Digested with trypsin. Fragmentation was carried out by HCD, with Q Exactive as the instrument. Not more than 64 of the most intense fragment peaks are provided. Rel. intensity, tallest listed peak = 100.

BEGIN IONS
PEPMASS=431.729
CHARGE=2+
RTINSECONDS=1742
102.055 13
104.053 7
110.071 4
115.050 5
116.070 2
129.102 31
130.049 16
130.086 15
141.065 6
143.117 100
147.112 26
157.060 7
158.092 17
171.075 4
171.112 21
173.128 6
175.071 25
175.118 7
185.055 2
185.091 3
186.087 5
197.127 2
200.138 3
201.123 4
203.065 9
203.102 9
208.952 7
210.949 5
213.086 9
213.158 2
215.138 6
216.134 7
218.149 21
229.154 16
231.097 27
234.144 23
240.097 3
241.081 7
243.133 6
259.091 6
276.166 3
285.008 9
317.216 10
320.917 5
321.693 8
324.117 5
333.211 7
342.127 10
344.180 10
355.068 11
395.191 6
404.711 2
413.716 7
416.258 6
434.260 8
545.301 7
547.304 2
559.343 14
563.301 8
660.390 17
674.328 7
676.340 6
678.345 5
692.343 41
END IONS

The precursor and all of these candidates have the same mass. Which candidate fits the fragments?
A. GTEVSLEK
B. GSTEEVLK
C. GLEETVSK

(C)

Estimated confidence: confident
Assignments:
- a2, 143.117
- y6, 692.343
- y1-18, 129.102
- y1, 147.112
- y2, 234.144
- b2, 171.112
- y1-17, 130.086
- imm E, 102.055
- y5, 563.301
- y4, 434.260
- y3, 333.211
- y2-18, 216.134
- y6-18, 674.328